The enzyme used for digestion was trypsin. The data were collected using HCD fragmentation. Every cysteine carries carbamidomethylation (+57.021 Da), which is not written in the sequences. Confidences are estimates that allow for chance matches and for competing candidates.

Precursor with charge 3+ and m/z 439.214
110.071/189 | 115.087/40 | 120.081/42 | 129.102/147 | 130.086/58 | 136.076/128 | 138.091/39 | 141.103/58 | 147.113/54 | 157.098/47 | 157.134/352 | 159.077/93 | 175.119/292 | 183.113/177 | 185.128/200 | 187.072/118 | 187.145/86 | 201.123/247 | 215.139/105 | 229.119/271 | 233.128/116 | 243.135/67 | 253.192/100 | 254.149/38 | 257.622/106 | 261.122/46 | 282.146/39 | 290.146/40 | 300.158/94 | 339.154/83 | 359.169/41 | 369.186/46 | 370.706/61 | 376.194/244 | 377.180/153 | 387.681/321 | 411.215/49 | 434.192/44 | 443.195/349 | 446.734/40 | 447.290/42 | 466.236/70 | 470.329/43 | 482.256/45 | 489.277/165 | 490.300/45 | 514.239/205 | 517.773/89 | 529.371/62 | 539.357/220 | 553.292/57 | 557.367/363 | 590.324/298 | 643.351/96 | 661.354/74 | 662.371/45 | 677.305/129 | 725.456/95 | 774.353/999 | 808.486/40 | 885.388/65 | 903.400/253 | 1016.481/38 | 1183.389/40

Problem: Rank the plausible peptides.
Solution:
1. LDAIEPYHSDR | 99%

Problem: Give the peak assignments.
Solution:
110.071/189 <immonium H> | 115.087/40 <n/a> | 120.081/42 <n/a> | 129.102/147 <n/a> | 130.086/58 <n/a> | 136.076/128 <immonium Y> | 138.091/39 <n/a> | 141.103/58 <n/a> | 147.113/54 <n/a> | 157.098/47 <n/a> | 157.134/352 <AI-CO internal> | 159.077/93 <DA-CO internal> | 175.119/292 <y1> | 183.113/177 <n/a> | 185.128/200 <AI internal> | 187.072/118 <DA internal> | 187.145/86 <n/a> | 201.123/247 <a2> | 215.139/105 <IE-CO internal> | 229.119/271 <b2> | 233.128/116 <PY-CO internal> | 243.135/67 <IE internal> | 253.192/100 <n/a> | 254.149/38 <n/a> | 257.622/106 <y4++> | 261.122/46 <PY internal> | 282.146/39 <b3-H2O> | 290.146/40 <y2> | 300.158/94 <b3> | 339.154/83 <y5++> | 359.169/41 <y3-H2O> | 369.186/46 <n/a> | 370.706/61 <n/a> | 376.194/244 <n/a> | 377.180/153 <y3> | 387.681/321 <y6++> | 411.215/49 <n/a> | 434.192/44 <n/a> | 443.195/349 <y7-H2O++> | 446.734/40 <n/a> | 447.290/42 <n/a> | 466.236/70 <n/a> | 470.329/43 <n/a> | 482.256/45 <n/a> | 489.277/165 <n/a> | 490.300/45 <n/a> | 514.239/205 <y4> | 517.773/89 <n/a> | 529.371/62 <n/a> | 539.357/220 <n/a> | 553.292/57 <n/a> | 557.367/363 <n/a> | 590.324/298 <n/a> | 643.351/96 <n/a> | 661.354/74 <n/a> | 662.371/45 <n/a> | 677.305/129 <y5> | 725.456/95 <n/a> | 774.353/999 <y6> | 808.486/40 <n/a> | 885.388/65 <y7-H2O> | 903.400/253 <y7> | 1016.481/38 <y8> | 1183.389/40 <n/a>